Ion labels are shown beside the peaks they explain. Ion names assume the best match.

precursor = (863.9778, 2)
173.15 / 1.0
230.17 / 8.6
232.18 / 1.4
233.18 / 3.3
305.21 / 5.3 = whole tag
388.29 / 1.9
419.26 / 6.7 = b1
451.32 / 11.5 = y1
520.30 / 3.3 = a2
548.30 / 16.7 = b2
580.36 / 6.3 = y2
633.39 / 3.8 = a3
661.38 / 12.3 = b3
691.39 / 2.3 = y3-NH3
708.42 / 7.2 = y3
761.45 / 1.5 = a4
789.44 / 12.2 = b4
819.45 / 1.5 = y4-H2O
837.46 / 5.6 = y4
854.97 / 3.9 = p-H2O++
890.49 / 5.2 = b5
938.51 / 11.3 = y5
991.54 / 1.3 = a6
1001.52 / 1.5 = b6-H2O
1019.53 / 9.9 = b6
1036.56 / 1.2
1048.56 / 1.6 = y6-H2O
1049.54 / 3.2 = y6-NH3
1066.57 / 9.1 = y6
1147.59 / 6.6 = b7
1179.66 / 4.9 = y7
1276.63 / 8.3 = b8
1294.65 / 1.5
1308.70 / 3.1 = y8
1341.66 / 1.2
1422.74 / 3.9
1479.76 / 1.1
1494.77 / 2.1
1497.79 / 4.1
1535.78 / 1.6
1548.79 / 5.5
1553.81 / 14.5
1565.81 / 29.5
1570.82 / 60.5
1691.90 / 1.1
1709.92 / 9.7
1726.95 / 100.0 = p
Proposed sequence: [TMTpro]-NEIQTEQEK[TMTpro] (very strong, 99%)
Mods: a TMTpro tag on the N-terminus and a TMTpro tag on K9; Chemical formula: C61[13C]14H125N15[15N]4O26; Monoisotopic mass: 1725.9394 Da; Precursor error: +0.9 ppm; Explained intensity: 63%; Bonds covered: 8 of 8; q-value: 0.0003; From protein: MICOS complex subunit MIC60 (IMMT, A0A9F2RAL8); Measured neutral mass: 1725.941 Da; Residues the ladder does not order: none

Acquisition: Organism: Python bivittatus. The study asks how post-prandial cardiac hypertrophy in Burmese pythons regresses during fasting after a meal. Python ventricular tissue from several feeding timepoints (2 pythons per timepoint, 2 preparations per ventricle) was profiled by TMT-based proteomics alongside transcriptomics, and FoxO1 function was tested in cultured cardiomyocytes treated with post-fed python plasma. Conditions of this sample: material: heart ventricle tissue; mixed: pooled feeding timepoints (TMT multiplex). Digestion: trypsin. Instrument used: Q Exactive HF-X. Peaks come from MaxQuant's processed lists, in which most multiply charged fragments are given as 1+.